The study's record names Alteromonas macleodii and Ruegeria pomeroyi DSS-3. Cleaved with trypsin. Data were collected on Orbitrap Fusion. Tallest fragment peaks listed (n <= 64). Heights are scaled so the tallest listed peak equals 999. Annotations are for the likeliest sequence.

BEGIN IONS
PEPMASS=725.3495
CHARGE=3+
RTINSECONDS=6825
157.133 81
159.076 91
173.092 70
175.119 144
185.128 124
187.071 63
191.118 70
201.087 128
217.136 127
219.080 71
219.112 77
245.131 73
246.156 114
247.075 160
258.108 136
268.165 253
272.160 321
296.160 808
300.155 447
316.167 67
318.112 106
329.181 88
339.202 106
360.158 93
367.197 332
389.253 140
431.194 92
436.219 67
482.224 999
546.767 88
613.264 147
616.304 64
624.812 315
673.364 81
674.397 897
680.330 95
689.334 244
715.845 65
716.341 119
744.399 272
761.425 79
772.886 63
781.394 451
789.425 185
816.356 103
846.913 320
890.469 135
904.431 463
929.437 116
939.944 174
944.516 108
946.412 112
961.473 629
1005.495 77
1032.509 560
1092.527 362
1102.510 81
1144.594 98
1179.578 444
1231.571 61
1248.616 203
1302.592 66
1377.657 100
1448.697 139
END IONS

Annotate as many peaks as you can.
389.253 y3, 761.425 y6, 890.469 y7, 1005.495 y8, 1092.527 y9, 546.767 y9(2+), 1248.616 y11, 624.812 y11(2+), 1377.657 y12, 689.334 y12(2+), 1448.697 y13, 781.394 y14(2+), 846.913 y15(2+), 904.431 y16(2+), 939.944 y17(2+), 296.160 b3, 367.197 b4, 482.224 b5, 613.264 b6, 744.399 y6-NH3, 616.304 y11-NH3(2+), 680.330 y12-H2O(2+), 715.845 y13-H2O(2+), 716.341 y13-NH3(2+), 772.886 y14-NH3(2+), 268.165 a3, 339.202 a4, 157.133 AL-CO internal, 173.092 AE-CO internal, 185.128 AL internal, 187.071 AD internal, 201.087 AE internal, 217.136 MI-CO internal, 219.080 DM-CO internal, 245.131 MI internal, 247.075 DM internal, 258.108 AEG internal, 300.155 LAD internal, 316.167 MIA internal, 318.112 ADM internal, 360.158 DMI internal, 431.194 LADM internal

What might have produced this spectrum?
(pyro)-QALADMIAEGVSDETRDNKK
Estimated confidence: secure, 99%
Probably co-isolated: TGIFAGDDPFAIAR, charge 2, m/z 725.87; its peaks: 159.076 b2, 175.119 y1, 246.156 y2, 272.160 b3, 674.397 y6, 789.425 y7, 961.473 y9, 1032.509 y10, 1179.578 y11